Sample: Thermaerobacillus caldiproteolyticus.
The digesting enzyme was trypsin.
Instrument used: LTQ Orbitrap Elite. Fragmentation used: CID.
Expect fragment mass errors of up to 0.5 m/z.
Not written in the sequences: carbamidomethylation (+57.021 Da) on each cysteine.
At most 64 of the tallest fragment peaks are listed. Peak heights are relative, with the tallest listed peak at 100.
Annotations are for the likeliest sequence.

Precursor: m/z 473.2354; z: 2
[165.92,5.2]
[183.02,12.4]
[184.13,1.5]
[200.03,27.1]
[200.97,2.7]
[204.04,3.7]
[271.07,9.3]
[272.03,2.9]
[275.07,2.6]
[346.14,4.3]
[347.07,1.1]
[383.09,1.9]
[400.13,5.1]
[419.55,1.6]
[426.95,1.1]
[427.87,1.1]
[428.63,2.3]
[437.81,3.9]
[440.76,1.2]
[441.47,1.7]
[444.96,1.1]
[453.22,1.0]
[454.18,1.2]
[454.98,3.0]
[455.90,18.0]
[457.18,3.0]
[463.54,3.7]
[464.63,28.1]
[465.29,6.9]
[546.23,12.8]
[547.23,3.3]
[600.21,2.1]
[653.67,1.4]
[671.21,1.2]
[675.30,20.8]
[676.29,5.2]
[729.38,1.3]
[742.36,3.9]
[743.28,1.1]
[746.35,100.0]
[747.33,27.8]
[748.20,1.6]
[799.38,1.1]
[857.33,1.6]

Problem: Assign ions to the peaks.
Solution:
746.35: y8
747.33: y8 isotope
200.03: b2
675.30: y7
546.23: y6
183.02: b2-NH3
271.07: b3
676.29: y7 isotope
400.13: b4
346.14: y4
742.36: b8
437.81: y9++
204.04: y2
547.23: y6 isotope
457.18: y5-H2O
275.07: y3
428.63: y9-H2O++
600.21: b6
671.21: b7
743.28: b8 isotope

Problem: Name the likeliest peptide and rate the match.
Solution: AQAEAEAAGK
Confidence: 99%

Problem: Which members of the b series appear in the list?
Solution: b2, b3, b4, b6, b7 and b8.

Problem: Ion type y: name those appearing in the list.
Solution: y2, y3, y4, y6, y7, y8 and y9.

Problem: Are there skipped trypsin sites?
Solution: No.

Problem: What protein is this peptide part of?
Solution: Isocitrate dehydrogenase [NADP] (HNR31_000536, A0A7V9Z4B3), residues 269 to 278.